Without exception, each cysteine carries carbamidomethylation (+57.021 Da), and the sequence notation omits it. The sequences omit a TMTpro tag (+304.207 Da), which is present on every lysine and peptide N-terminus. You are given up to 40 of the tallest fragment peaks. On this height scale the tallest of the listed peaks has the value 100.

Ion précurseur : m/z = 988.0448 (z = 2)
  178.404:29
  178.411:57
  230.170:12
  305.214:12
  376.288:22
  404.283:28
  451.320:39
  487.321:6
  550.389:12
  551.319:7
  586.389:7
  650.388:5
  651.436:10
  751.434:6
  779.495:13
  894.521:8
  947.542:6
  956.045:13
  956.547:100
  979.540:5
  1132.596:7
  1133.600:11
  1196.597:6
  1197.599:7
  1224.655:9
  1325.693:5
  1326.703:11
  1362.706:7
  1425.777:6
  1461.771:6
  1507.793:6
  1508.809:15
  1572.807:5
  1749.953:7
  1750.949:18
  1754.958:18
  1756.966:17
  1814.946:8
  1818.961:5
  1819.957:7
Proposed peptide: VM[Oxidation]VTGSWDQTVK
Est. probability: 0.99
Modified residues: oxidation on M2
Mass error: +0.5 ppm
Bonds covered: 9 of 11
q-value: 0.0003
From protein: Mitotic checkpoint protein BUB3 (BUB3, O43684)
Protein positions: 110-121
Measured neutral mass: 1974.075 Da
Peak annotations: 451.32: y1; 404.28: b1; 376.29: a1; 779.50: y4; 956.05: precursor-CH4SO(2+); 305.21: tag ion; 550.39: y2; 651.44: y3; 1224.66: y8; 894.52: y5; 1132.60: b8-CH4SO; 1197.60: b8 iso1; 551.32: b2; 586.39: b3-CH4SO; 1196.60: b8; 487.32: b2-CH4SO; 751.43: b4; 1325.69: y9; 650.39: b3; 979.54: precursor-NH3(2+)

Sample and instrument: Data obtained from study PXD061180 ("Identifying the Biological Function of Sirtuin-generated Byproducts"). Material from Homo sapiens was analysed. Sample conditions: strain: HCT116; material: cell lysate; extract: soluble fraction after 48-58 °C heat gradient; multiplexed treatments: water control, O-acetyl-ADP-ribose, ADP-ribose, nicotinamide, NAD, AMP (1 mM each). Proteolysis: trypsin. Fragmentation: HCD; instrument: Orbitrap Fusion Lumos.